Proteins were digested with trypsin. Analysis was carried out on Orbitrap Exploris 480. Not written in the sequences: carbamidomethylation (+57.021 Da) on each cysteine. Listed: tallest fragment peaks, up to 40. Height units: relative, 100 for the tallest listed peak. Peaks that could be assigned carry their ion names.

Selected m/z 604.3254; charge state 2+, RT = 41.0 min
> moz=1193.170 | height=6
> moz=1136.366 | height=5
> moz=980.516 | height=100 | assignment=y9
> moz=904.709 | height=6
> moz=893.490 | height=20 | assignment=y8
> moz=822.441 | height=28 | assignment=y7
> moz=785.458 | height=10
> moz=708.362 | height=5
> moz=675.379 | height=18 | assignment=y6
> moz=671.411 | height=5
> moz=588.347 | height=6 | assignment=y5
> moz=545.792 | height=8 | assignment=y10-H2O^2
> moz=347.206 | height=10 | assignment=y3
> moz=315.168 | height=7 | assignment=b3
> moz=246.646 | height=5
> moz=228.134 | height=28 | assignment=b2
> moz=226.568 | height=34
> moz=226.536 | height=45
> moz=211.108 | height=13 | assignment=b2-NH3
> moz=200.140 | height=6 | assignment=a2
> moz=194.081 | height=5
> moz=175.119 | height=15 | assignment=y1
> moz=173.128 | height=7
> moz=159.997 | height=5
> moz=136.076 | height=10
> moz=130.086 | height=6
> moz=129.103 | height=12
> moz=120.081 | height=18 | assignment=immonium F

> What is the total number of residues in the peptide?
Its length is 11 residues.

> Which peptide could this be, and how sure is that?
VQSAFSQITAR [near certain, 99%]